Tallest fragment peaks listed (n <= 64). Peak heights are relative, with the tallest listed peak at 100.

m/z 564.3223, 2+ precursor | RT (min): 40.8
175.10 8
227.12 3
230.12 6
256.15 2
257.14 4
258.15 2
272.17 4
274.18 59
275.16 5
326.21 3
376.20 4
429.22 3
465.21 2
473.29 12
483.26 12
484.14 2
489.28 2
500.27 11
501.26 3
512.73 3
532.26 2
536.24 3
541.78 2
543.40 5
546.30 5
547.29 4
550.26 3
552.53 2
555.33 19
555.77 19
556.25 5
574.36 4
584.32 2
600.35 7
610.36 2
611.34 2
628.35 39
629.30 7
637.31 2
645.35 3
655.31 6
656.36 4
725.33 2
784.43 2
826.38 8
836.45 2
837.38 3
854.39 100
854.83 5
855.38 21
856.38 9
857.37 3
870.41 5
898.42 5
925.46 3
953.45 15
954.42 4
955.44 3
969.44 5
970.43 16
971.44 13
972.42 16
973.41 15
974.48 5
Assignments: 175.10 (y1), 274.18 (y2), 500.27 (y4), 784.43 (y7), 628.35 (b4), 725.33 (b5), 854.39 (b6), 953.45 (b7), 256.15 (y2-H2O), 257.14 (y2-NH3), 483.26 (y4-NH3), 610.36 (b4-H2O), 836.45 (b6-H2O), 837.38 (b6-NH3), 543.40 (a3), 600.35 (a4), 555.33 (prec-H2O^2), 484.14 (y4-NH3 isotope), 501.26 (y4 isotope), 629.30 (b4 isotope), 954.42 (b7 isotope)
Peptide: (tmt)-NQVGPEVR
Probability correct: 0.98
Modifications: a TMT 6/10/11-plex tag on the N-terminus; Mass error: +0.3 ppm; Intensity explained: 56%; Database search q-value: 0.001; Protein: GON-4-like protein (GON4L, Q3T8J9); Residues: 1997-2004; Neutral mass: 1126.630 Da; Residues the ladder does not order: Q2-G4

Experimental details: Organisms in this study: Homo sapiens and Bos taurus. Experimental condition: strain: HEK293T; material: cells. Enzyme used for proteolysis: trypsin. Acquisition: CID on Orbitrap Fusion Lumos. Fragment m/z values are accurate only to about 0.5.